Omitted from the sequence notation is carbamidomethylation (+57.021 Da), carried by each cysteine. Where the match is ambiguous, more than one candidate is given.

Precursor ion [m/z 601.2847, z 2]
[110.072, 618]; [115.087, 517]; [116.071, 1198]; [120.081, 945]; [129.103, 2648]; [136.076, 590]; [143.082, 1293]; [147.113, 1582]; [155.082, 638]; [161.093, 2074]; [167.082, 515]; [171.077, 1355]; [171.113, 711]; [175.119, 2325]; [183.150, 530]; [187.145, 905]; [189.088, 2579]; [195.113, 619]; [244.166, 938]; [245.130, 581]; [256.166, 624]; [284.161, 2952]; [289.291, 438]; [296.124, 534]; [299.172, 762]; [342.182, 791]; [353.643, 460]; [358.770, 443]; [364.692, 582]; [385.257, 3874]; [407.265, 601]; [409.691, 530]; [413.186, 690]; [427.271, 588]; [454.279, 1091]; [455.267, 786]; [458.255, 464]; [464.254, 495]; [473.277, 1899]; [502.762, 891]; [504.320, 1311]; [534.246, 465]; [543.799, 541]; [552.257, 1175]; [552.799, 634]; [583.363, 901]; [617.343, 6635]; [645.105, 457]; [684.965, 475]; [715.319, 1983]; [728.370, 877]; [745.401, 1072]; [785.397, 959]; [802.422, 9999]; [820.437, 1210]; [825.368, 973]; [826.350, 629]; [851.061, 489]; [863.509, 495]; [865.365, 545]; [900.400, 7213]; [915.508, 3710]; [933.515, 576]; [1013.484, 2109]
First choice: STLGQYS[Phospho]PLR (secure, 99%)
Formula: C49H81N14O19P
Backbone bonds with an ion: 6 of 9
Measured neutral mass: 1200.555 Da
Order not shown by the fragments: S1-T2, G4-Q5, P8-L9
Peaks accounted for: Imm-Y at 136.076 | a_2 at 161.093 | b_2-H2O at 171.077 | internal LG at 171.113 | y_1 at 175.119 | b_2 at 189.088 | b_3-H2O at 284.161 | internal LGQ at 299.172 | y_3 at 385.257 | y_6-H2O^2+ at 413.186 | y_4-H3PO4 at 454.279 | y_8-H3PO4^2+ at 458.255 | y_4-H2O at 534.246 | y_4 at 552.257 | y_5-H3PO4 at 617.343 | y_5 at 715.319 | y_6-H3PO4 at 745.401 | y_7-H3PO4 at 802.422 | y_6-H2O at 825.368 | y_6-NH3 at 826.350 | y_7 at 900.400 | y_8-H3PO4 at 915.508 | y_8 at 1013.484

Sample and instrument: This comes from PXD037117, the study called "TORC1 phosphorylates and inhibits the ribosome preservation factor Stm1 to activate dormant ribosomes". Organisms in this study: Saccharomyces cerevisiae and Homo sapiens. MS used: Orbitrap Fusion Lumos.